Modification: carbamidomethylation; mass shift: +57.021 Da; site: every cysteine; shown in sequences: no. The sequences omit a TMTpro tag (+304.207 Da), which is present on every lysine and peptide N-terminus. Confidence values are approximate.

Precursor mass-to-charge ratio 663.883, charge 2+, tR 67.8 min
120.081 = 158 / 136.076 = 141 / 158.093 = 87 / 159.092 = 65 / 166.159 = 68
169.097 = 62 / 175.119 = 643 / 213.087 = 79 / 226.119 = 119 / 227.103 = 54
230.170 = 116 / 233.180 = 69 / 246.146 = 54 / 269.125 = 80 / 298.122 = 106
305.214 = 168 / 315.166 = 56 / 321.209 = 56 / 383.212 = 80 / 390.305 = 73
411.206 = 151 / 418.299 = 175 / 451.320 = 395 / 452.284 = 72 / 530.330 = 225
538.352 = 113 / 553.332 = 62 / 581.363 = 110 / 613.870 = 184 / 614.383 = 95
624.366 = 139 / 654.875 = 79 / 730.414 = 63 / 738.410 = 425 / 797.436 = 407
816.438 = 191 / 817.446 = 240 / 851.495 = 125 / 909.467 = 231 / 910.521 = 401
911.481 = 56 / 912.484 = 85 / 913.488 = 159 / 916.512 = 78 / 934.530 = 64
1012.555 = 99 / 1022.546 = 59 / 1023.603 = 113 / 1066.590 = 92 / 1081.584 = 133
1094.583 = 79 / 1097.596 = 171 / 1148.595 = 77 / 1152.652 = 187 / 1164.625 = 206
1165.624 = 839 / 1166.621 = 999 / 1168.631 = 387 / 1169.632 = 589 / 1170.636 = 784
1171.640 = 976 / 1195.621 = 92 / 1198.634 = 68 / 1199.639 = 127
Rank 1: LYSELLER (almost certain)
Modified residues: only the fixed ones
Chemical formula: C54[13C]7H100N12[15N]2O18
Matched intensity: 24%
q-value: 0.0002
Species: Mus musculus
Measured neutral mass: 1325.751 Da
Residues the ladder does not order: S3-E4
Assignments:
  175.12 y1
  530.33 y4
  909.47 y7
  418.30 b1
  581.36 b2
  797.44 b4
  910.52 b5
  1023.60 b6
  1152.65 b7
  158.09 y1-NH3
  390.31 a1
  654.88 parent-H2O²⁺
  136.08 Imm-Y
  305.21 cleaved tag

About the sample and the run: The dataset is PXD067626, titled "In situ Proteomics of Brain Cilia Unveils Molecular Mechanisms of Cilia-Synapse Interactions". In terms of species, the sample is from Mus musculus. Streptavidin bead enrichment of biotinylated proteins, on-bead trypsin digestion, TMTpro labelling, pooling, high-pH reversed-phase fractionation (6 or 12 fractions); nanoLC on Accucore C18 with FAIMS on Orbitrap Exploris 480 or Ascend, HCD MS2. Recorded for this sample: extract: streptavidin-enriched biotinylated proteins; fraction: fraction 5. Protease used: trypsin. Fragmentation by HCD.